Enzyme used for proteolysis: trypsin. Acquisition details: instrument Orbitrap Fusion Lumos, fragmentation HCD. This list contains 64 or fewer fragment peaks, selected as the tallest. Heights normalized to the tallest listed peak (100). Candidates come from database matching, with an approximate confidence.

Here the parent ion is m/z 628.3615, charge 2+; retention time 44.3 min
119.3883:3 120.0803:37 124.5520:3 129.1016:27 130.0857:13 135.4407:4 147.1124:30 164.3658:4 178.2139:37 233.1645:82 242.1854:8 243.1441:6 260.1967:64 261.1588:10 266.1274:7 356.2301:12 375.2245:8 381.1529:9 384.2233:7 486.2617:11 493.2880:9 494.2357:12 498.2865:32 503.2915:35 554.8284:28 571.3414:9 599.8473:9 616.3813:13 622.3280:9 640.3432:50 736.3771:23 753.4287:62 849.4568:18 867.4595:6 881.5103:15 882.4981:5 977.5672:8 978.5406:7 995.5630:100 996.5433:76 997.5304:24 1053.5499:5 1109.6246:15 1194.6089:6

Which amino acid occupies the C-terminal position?
Lysine (K)

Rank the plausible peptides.
FIK[+114.0429]LHQDLK
ID confidence: almost certain, 99%
Lower-ranked matches: none

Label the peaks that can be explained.
  995.5630 y(7)
  233.1645 a(2)
  996.5433 b(7)
  260.1967 y(2)
  753.4287 b(5)
  640.3432 y(5)
  120.0803 imm F
  503.2915 b(3)
  498.2865 y(7)++
  147.1124 y(1)
  554.8284 y(8)++
  129.1016 y(1)-H2O
  1109.6246 b(8)
  881.5103 b(6)
  130.0857 y(1)-NH3
  616.3813 b(4)
  356.2301 internal IK[+114.0429]
  494.2357 internal LHQD
  486.2617 b(3)-NH3
  261.1588 b(2)
  622.3280 y(5)-H2O
  381.1529 internal HQD
  493.2880 internal K[+114.0429]LH
  977.5672 y(7)-H2O
  375.2245 y(3)
  242.1854 y(2)-H2O
  978.5406 y(7)-NH3
  266.1274 internal HQ
  243.1441 y(4)-H2O++